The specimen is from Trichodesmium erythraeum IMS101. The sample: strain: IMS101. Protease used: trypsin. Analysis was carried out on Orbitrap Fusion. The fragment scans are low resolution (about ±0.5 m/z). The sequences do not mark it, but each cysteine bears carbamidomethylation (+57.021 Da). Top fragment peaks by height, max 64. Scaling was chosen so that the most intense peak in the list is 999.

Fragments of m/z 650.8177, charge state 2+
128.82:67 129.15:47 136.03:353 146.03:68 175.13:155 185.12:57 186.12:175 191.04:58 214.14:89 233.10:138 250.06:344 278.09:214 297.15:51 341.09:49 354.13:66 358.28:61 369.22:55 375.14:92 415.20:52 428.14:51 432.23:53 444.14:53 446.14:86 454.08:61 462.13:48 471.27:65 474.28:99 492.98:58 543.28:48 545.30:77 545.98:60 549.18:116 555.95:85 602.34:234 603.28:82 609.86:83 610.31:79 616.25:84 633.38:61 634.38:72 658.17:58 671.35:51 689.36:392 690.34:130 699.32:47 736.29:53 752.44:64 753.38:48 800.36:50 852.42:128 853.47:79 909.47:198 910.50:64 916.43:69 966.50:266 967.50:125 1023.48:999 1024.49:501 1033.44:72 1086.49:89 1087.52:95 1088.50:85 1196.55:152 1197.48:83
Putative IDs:
* NYGGGYSGAVSIR, very strong, 99%
Formula: C56H85N17O19; Calculated mass: 1299.6208 Da; Matched intensity: 61%; Backbone bonds with an ion: 9 of 12; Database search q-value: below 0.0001; Protein match: Penicillin-binding protein, 1A family (Tery_0444, Q119C1); Location: 442-454; Species: Trichodesmium erythraeum; Residues whose order the peaks leave open: N1-Y2, V10-I12
Ion assignments:
ion	m/z
immonium Y	136.03
y1	175.13
a2	250.06
b2	278.09
y3-NH3	358.28
b4-NH3 or y3	375.14
b5-NH3	432.23
y4	474.28
y5	545.30
y6	602.34
y6 isotope	603.28
y7	689.36
y7 isotope	690.34
b7	699.32
y8	852.42
y8 isotope	853.47
y9	909.47
y9 isotope	910.50
y10	966.50
y10 isotope	967.50
y11	1023.48
y11 isotope	1024.49